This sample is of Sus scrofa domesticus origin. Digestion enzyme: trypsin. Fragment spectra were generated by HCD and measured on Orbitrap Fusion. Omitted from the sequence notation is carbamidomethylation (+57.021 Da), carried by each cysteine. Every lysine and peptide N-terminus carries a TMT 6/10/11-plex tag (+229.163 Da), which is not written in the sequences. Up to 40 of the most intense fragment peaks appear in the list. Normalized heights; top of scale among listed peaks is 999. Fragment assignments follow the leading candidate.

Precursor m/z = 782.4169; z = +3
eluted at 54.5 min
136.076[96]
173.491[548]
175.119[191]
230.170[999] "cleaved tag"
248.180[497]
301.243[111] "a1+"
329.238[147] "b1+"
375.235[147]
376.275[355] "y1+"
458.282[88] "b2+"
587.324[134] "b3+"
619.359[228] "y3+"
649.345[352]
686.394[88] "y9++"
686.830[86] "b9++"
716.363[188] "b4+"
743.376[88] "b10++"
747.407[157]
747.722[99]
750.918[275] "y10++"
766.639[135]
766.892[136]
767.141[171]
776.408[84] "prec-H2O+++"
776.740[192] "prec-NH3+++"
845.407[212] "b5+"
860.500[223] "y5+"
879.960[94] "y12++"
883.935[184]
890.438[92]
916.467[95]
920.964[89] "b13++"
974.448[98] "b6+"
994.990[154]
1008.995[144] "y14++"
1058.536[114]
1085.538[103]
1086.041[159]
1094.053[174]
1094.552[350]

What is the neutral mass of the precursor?
2344.229 Da, calculated as (m/z − 1.00728) × 3.

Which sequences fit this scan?
VEEEEERNQILQNEK, 0.99

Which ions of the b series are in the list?
b1, b2, b3, b4, b5, b6, b9, b10 and b13.

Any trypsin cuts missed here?
1 missed, following R7.